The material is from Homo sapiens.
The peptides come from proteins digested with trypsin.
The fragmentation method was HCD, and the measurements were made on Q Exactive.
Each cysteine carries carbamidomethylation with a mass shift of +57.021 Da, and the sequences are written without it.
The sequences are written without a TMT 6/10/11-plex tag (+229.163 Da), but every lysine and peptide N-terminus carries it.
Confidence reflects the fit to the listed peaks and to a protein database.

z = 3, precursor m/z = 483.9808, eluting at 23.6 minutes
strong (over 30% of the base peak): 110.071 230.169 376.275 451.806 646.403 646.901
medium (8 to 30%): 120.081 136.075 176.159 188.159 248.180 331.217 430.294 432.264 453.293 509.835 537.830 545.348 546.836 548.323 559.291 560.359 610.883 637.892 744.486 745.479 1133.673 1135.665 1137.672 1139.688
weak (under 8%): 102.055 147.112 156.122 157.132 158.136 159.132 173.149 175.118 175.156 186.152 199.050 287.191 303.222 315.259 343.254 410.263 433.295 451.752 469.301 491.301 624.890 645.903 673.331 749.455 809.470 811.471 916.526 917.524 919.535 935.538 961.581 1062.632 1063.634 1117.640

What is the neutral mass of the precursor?
1448.921 Da, from (m/z − 1.00728) × 3.

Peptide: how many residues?
Its length is 7 residues.

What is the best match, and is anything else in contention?
TTLKGDK - 0.99

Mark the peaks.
{"intact tag": 230.169, "a1": 303.222, "b1": 331.217, "y1": 376.275, "b2": 432.264, "b4^2": 451.806, "y4^2": 453.293, "y2": 491.301, "y5^2": 509.835, "b6^2": 537.830, "b3": 545.348, "y3": 548.323, "y6^2": 560.359}

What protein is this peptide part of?
Zinc finger protein 185 (ZNF185, O15231), residues 33 to 39.

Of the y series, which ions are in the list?
y1, y2, y3, y4, y5 and y6.